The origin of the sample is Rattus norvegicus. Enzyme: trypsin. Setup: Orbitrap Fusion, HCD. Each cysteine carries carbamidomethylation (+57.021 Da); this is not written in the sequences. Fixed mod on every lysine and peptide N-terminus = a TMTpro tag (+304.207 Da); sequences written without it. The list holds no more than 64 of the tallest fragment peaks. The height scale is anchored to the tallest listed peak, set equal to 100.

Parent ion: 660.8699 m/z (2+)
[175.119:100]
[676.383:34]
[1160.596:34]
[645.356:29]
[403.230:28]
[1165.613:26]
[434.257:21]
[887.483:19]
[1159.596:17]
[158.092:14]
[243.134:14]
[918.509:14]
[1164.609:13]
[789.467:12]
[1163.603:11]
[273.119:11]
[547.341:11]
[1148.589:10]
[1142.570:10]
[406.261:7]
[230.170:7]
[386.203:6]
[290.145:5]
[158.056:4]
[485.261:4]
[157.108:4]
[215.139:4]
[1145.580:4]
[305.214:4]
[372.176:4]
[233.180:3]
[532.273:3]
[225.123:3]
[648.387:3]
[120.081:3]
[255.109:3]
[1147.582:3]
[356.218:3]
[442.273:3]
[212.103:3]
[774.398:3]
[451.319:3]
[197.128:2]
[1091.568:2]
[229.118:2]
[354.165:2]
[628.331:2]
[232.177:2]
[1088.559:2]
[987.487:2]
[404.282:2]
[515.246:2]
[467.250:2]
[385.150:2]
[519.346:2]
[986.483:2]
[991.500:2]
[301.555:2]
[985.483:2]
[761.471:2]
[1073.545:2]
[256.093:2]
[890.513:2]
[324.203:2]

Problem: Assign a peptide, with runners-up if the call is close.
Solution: ELELELDR
Confidence in the match: 0.99

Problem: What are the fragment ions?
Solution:
ion	m/z
y1-H2O	157.108
y1-NH3	158.092
y1	175.119
int LE-CO	215.139
int LE-H2O	225.123
int LD	229.118
int LE	243.134
y2-NH3	273.119
y2	290.145
tag ion	305.214
int ELE-H2O	354.165
int LEL	356.218
int ELE	372.176
y3-NH3	386.203
y3	403.230
a1	406.261
b1	434.257
int LELE	485.261
y4-NH3	515.246
a2	519.346
y4	532.273
b2	547.341
y5-NH3	628.331
y5	645.356
a3	648.387
b3	676.383
a4	761.471
y6	774.398
b4	789.467
y7	887.483
a5	890.513
b5	918.509

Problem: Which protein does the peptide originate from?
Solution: Protein HEXIM1 (Hexim1, Q5M9G1), residues 321 to 328.

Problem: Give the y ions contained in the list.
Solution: y1, y2, y3, y4, y5, y6 and y7.

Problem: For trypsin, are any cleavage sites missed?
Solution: None were missed.